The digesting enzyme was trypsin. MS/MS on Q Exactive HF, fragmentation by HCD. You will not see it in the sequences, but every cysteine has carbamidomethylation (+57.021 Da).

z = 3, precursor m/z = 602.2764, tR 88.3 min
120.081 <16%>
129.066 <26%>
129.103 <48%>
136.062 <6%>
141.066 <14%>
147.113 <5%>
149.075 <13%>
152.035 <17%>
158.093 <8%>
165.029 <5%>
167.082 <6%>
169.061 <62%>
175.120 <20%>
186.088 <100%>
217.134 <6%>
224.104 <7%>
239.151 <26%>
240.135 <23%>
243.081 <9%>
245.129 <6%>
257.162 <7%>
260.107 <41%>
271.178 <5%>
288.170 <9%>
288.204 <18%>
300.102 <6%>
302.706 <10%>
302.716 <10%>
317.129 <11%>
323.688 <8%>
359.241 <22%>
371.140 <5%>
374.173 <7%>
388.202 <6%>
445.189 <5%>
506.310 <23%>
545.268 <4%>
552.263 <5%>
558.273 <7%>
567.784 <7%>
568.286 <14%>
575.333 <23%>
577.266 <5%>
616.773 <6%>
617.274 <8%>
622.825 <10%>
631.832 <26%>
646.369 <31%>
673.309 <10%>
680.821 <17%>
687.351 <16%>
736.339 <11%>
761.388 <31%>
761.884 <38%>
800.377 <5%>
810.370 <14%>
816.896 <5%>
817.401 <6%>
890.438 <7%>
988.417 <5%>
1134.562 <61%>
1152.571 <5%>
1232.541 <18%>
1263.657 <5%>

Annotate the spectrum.
120.081 = imm. F, 158.093 = a2, 169.061 = b2-NH3, 175.120 = y1, 186.088 = b2, 217.134 = internal PF-CO, 245.129 = internal PF, 257.162 = internal QK, 260.107 = internal QM, 271.178 = y2-NH3, 288.170 = y5-H3PO4^2, 288.204 = y2, 300.102 = b3-NH3, 317.129 = b3, 323.688 = y6-H3PO4^2, 359.241 = y3, 374.173 = internal PFE, 388.202 = internal MQK, 445.189 = b4, 506.310 = y4, 567.784 = y10-H3PO4^2, 575.333 = y5-H3PO4, 616.773 = y10^2, 617.274 = y10^2 iso1, 631.832 = y11-H3PO4^2, 646.369 = y6-H3PO4, 673.309 = y5, 680.821 = y11^2, 736.339 = y12-NH3^2, 800.377 = b7-NH3, 810.370 = y13^2, 817.401 = b7, 890.438 = y8-H3PO4, 988.417 = y8, 1134.562 = y10-H3PO4, 1232.541 = y10

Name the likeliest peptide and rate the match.
GQMQKPFEDAS(ph)FALR [very high]

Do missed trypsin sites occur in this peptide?
No site was missed.

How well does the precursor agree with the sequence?
Referenced to the computed m/z of 602.2745, the error is +3.2 ppm.

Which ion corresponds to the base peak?
m/z 186.088 represents b2, namely the first 2 residues (GQ), charge 1+.

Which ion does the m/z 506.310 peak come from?
m/z 506.310, ion y4, the last 4 residues (FALR), charge 1+.